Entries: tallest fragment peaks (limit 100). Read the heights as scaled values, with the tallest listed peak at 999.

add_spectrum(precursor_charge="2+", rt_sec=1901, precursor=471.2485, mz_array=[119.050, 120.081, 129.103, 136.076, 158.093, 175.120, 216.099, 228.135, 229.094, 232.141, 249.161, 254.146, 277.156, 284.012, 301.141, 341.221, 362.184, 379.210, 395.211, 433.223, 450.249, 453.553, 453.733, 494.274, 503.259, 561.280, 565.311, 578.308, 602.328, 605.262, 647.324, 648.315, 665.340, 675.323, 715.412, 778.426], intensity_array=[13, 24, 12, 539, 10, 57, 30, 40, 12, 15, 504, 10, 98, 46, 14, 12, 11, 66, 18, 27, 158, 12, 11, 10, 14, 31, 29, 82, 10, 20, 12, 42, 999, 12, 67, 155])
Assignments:
175.120 y(1) +R
379.210 y(3) +GF
450.249 y(4) +A
578.308 y(5) +Q
665.340 y(6) +S
778.426 y(7) +L
277.156 b(2) +YL
158.093 y(1)-NH3
362.184 y(3)-NH3
433.223 y(4)-NH3
561.280 y(5)-NH3
647.324 y(6)-H2O
648.315 y(6)-NH3
249.161 a(2)
216.099 int(SQ)
120.081 immonium F
136.076 immonium Y
Putative IDs:
#1 YLSQAGFR | confident, 99%
Formula: C43H64N12O12
Error: +6.1 ppm
Share of listed intensity explained: 88%
From protein: tRNA (guanine(27)-N(2))-dimethyltransferase (TRMT1L, Q7Z2T5)
Species: Homo sapiens
Observed mass: 940.482 Da

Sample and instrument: Biological source: Homo sapiens. The technique used to fragment the peptides was HCD.